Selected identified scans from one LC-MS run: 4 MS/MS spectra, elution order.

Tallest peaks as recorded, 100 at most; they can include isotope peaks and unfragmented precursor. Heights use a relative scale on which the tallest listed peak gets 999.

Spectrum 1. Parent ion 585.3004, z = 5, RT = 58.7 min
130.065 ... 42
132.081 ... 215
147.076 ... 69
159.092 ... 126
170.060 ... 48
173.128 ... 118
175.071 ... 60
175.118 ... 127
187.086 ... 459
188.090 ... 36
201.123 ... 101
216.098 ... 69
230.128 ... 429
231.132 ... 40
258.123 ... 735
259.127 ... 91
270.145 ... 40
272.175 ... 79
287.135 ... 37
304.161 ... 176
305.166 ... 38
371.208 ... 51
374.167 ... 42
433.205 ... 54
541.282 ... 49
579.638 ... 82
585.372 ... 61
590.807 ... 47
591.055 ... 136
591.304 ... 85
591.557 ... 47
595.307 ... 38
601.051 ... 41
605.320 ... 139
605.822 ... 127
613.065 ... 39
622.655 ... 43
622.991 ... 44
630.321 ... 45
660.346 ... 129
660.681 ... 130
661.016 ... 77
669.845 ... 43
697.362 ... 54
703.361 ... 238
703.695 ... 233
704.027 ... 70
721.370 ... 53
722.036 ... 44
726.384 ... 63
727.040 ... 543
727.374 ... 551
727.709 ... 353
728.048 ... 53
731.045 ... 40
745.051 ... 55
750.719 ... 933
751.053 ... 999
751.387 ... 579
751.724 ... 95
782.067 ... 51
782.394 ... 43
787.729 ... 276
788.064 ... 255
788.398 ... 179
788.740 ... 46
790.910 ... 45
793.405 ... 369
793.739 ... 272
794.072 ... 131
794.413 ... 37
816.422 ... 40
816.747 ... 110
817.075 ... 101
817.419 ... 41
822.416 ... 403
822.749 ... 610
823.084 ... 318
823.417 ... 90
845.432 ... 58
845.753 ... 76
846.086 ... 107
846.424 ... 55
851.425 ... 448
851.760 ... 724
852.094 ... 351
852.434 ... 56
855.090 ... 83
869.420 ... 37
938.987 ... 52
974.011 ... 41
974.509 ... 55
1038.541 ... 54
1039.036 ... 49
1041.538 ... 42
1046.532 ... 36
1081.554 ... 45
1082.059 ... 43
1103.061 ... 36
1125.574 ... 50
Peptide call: [Carbamyl]-WLSSQVAELERELEALRVAHEEER [99%]
Fragment matches:
159.092,Imm-W
175.118,y1
287.135,y2-NH3
304.161,y2
305.166,y2 13C
433.205,y3
579.638,y14^3
605.320,y10^2
605.822,y10^2 13C
622.655,y15^3
622.991,y15^3 13C
660.346,y16^3
660.681,y16^3 13C
661.016,y16^3 13C2
669.845,y11^2
703.361,y17^3
703.695,y17^3 13C
704.027,y17^3 13C2
726.384,y12^2
727.040,y18^3
727.374,y18^3 13C
727.709,y18^3 13C2
728.048,y18^3 13C3
790.910,y13^2
869.420,y7
1081.554,y18-NH3^2
1082.059,y18-NH3^2 13C

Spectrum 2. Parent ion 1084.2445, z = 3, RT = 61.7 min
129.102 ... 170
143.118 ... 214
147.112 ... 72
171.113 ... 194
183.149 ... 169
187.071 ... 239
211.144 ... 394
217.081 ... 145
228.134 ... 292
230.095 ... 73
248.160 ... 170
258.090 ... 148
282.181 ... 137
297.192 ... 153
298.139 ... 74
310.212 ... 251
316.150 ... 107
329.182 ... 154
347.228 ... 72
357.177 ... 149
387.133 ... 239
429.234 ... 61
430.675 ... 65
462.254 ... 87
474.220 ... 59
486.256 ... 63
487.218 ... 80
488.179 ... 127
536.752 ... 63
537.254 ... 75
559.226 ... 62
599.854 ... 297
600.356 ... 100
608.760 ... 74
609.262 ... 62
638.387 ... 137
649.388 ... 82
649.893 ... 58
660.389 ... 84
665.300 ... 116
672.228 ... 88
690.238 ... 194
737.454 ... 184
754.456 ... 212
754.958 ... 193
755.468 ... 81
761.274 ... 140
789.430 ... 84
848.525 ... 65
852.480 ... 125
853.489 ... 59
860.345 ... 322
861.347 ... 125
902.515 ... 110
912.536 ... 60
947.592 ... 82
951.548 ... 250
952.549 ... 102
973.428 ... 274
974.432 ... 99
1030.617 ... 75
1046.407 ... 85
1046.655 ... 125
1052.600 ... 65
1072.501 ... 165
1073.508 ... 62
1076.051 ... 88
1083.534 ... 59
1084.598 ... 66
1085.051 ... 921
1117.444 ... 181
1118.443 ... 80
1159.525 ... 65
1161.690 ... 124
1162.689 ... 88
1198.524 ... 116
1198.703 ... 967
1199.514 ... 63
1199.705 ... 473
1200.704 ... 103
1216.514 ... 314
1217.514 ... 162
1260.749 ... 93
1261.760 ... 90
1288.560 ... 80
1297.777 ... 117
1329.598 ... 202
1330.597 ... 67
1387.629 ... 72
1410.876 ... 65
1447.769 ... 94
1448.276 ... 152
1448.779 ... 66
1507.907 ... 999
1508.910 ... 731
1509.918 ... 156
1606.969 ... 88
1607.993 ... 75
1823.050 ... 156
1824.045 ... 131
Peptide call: GIGEPC[Carbamidomethyl]ETSDAVLVSEVPLVPAKLEVVDVTK [99%]
Fragment matches:
129.102,y1-H2O
143.118,a2
147.112,y1
171.113,b2
183.149,internal PL-CO
187.071,internal GE
211.144,internal PL
217.081,internal SE
228.134,b3
230.095,internal PC[Carbamidomethyl]-CO
248.160,y2
258.090,internal PC[Carbamidomethyl]
297.192,internal PAK
298.139,internal VSE-H2O
310.212,internal VPL
316.150,internal VSE
329.182,a4
347.228,y3
357.177,b4
387.133,internal EPC[Carbamidomethyl]
429.234,internal LVSE
462.254,y4
488.179,internal PC[Carbamidomethyl]ET
599.854,y11^2
600.356,y11^2 13C
638.387,internal PAKLEV
649.388,y12^2
649.893,y12^2 13C
660.389,y6
690.238,internal PC[Carbamidomethyl]ETSD
754.456,y14^2
754.958,y14^2 13C
789.430,y7
902.515,y8
1030.617,y9
1046.407,b10
1117.444,b11
1118.443,b11 13C
1198.703,y11
1199.705,y11 13C
1200.704,y11 13C2
1216.514,b12
1217.514,b12 13C
1297.777,y12
1329.598,b13
1330.597,b13 13C
1447.769,y27^2
1448.276,y27^2 13C
1448.779,y27^2 13C2
1507.907,y14
1508.910,y14 13C
1509.918,y14 13C2
1606.969,y15
1823.050,y17
1824.045,y17 13C

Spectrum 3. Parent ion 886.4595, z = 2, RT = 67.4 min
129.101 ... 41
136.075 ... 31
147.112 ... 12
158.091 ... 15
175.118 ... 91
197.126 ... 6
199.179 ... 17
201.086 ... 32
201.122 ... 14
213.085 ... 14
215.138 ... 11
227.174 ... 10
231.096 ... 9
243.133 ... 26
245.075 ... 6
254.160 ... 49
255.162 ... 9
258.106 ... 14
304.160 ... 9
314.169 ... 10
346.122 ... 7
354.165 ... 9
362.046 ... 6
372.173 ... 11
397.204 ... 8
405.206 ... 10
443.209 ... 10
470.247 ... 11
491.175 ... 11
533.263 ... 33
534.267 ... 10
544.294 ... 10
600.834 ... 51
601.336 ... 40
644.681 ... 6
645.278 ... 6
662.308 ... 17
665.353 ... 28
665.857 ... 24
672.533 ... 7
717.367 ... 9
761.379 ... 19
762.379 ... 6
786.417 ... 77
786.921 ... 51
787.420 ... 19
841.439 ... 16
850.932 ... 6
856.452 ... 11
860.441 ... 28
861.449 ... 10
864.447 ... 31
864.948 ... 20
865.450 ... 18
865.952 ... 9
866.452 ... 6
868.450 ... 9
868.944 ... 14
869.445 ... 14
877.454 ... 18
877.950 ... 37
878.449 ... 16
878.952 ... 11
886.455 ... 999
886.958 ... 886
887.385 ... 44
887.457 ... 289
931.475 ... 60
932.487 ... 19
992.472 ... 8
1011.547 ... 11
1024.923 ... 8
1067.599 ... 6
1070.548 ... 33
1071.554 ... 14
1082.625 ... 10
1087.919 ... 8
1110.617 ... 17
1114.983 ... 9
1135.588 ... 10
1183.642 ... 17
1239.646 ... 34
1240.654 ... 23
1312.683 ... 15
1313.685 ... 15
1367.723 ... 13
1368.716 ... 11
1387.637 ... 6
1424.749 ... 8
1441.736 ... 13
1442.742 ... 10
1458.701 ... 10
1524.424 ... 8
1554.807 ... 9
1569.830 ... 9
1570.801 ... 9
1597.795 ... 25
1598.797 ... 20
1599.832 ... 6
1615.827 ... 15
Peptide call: AELEELRAVVEQTER [99%]
Fragment matches:
158.091,y1-NH3
175.118,y1
201.086,b2
213.085,internal TE-H2O
215.138,internal EL-CO
231.096,internal TE
243.133,internal EL
258.106,internal EQ
304.160,y2
314.169,b3
354.165,internal ELE-H2O
372.173,internal ELE
405.206,y3
443.209,b4
533.263,y4
534.267,y4 13C
544.294,y9^2
600.834,y10^2
601.336,y10^2 13C
645.278,y5-NH3
662.308,y5
665.353,y11^2
665.857,y11^2 13C
761.379,y6
762.379,y6 13C
786.417,y13^2
786.921,y13^2 13C
787.420,y13^2 13C2
841.439,b7
850.932,y14^2
860.441,y7
861.449,y7 13C
877.454,parent-H2O^2
877.950,parent-NH3^2
878.449,parent-NH3^2 13C
878.952,parent-NH3^2 13C2
886.455,parent^2
886.958,parent^2 13C
887.457,parent^2 13C2
931.475,y8
1011.547,b9
1070.548,y9-NH3
1071.554,y9-NH3 13C
1110.617,b10
1183.642,y10-NH3
1239.646,b11
1240.654,b11 13C
1312.683,y11-NH3
1313.685,y11-NH3 13C
1367.723,b12
1368.716,b12 13C
1441.736,y12-NH3
1442.742,y12-NH3 13C
1554.807,y13-NH3
1597.795,b14
1598.797,b14 13C

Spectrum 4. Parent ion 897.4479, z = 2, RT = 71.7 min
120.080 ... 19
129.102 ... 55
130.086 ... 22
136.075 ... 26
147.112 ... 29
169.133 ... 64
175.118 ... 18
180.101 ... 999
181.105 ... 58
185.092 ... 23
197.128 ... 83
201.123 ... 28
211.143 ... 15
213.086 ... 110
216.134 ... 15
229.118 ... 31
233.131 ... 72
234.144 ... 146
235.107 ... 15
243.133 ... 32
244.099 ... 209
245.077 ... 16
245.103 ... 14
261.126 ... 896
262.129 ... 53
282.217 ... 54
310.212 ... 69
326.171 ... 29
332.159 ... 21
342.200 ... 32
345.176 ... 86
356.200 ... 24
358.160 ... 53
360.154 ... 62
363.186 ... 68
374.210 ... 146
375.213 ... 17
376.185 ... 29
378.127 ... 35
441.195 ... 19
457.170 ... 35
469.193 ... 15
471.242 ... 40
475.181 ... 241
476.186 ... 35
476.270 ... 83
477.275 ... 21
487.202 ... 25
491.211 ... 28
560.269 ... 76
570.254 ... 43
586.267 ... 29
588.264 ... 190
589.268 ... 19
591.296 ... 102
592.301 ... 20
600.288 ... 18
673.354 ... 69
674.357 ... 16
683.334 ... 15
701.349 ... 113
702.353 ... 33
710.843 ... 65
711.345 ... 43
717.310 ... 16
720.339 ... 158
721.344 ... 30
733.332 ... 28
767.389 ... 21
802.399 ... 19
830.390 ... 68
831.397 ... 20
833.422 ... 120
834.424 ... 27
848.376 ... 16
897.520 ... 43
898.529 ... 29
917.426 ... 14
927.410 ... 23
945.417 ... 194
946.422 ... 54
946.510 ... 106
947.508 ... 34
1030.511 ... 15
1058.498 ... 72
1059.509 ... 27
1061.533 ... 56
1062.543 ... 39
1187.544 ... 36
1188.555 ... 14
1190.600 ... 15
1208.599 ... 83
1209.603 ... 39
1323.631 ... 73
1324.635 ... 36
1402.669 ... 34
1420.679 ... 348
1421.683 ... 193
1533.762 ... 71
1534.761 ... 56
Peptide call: LM[Oxidation]LPDFDLLEDIESK [99%]
Fragment matches:
120.080,Imm-F
129.102,y1-H2O
130.086,y1-NH3
147.112,y1
185.092,internal PD-CO
197.128,b2-CH4SO
201.123,internal DL-CO
211.143,internal LP
213.086,internal PD
216.134,y2-H2O
229.118,internal DL
233.131,a2
234.144,y2
243.133,internal LE
245.077,internal ED
261.126,b2
262.129,b2 13C
310.212,b3-CH4SO
326.171,internal LPD
342.200,internal DLL
345.176,y3-H2O
356.200,b3-H2O
358.160,internal LED
360.154,internal PDF
363.186,y3
374.210,b3
375.213,b3 13C
376.185,internal FDL
378.127,internal DFD
471.242,internal DLLE
475.181,internal PDFD
476.186,internal PDFD 13C
476.270,y4
477.275,y4 13C
487.202,internal EDIE
491.211,internal DFDL
588.264,internal PDFDL
589.268,internal PDFDL 13C
591.296,y5
592.301,y5 13C
701.349,internal PDFDLL
702.353,internal PDFDLL 13C
710.843,y12^2
711.345,y12^2 13C
720.339,y6
721.344,y6 13C
767.389,y13^2
833.422,y7
834.424,y7 13C
848.376,b7
946.510,y8
947.508,y8 13C
1061.533,y9
1062.543,y9 13C
1190.600,y10-H2O
1208.599,y10
1209.603,y10 13C
1323.631,y11
1324.635,y11 13C
1402.669,y12-H2O
1420.679,y12
1421.683,y12 13C
1533.762,y13
1534.761,y13 13C

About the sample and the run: Sample from Homo sapiens. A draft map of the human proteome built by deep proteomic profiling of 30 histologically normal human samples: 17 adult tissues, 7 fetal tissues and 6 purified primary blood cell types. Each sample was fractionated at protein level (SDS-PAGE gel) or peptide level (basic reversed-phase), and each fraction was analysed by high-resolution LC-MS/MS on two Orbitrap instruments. Experimental condition: clinical group: histologically normal; time: fetal; material: heart; extract: basic reversed-phase peptide fractionation; method: basic reversed-phase fractionation, LTQ Orbitrap Elite; fraction: 10. Fragmentation: HCD.